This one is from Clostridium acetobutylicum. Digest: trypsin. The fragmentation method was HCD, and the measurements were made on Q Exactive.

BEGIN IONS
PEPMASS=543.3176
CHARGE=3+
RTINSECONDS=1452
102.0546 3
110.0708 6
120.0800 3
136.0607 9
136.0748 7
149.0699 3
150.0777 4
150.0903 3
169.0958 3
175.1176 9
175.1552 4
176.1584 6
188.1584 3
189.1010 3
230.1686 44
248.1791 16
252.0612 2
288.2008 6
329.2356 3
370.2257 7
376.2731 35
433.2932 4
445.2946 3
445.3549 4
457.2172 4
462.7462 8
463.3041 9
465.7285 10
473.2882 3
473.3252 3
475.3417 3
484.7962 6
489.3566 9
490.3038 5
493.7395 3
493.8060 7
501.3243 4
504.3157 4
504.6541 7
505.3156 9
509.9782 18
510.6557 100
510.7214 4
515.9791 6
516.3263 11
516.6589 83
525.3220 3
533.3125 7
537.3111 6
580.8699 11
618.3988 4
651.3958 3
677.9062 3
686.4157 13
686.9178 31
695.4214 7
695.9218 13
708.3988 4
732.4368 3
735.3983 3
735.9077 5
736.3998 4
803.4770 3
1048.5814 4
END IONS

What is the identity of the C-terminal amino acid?
Lysine, written K.

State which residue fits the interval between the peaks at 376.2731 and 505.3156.
The spacing of 129.0425 matches glutamate (E), whose residue mass is 129.0426.

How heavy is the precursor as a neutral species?
By the relation M = (m/z − 1.00728) × 3, M is 1626.931 Da.

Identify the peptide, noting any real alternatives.
* [+229.1629]-GT[+79.9663]K[+229.1629]GQLEK[+229.1629] (99%)

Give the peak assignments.
  102.0546 Imm-E
  230.1686 cleaved tag
  370.2257 b2-H3PO4
  376.2731 y1
  505.3156 y2
  510.6557 p-H3PO4(3+)
  537.3111 p-H2O(3+)
  580.8699 y6(2+)
  618.3988 y3
  803.4770 y5